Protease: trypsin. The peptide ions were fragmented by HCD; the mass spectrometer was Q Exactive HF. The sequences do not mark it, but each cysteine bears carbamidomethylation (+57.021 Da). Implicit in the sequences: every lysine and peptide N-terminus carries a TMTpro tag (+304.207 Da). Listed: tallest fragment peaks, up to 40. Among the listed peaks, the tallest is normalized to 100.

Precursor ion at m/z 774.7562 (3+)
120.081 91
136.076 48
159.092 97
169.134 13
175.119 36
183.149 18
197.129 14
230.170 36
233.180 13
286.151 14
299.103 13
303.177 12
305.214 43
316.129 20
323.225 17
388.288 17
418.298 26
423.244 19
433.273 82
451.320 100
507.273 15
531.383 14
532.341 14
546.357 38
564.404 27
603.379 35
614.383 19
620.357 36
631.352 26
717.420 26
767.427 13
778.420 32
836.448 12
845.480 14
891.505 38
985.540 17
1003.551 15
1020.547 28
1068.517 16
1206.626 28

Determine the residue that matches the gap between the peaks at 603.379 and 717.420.
Gap 114.041: asparagine (N), residue mass 114.043.

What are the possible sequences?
{"QLGNQGTLWELFNTLQR": "near certain"}

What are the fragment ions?
imm W = 159.09 | imm F = 120.08 | b1 = 433.27 | tag ion = 305.21 | b2 = 546.36 | y7 = 891.51 | y1 = 175.12 | b3 = 603.38 | y6 = 778.42 | y9 = 1206.63 | y8 = 1020.55 | b4 = 717.42 | y5 = 631.35 | int WE = 316.13 | b7-18 = 985.54 | b7 = 1003.55 | b5 = 845.48 | y2-17 = 286.15 | y2 = 303.18

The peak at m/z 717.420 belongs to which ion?
It is b4 at m/z 717.420: the first 4 residues (QLGN), charge 1+.

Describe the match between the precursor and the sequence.
Against the calculated m/z of 774.7557, the error is +0.6 ppm.

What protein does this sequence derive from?
Mitochondrial antiviral-signaling protein (Mavs, Q66HG9), residues 48 to 64.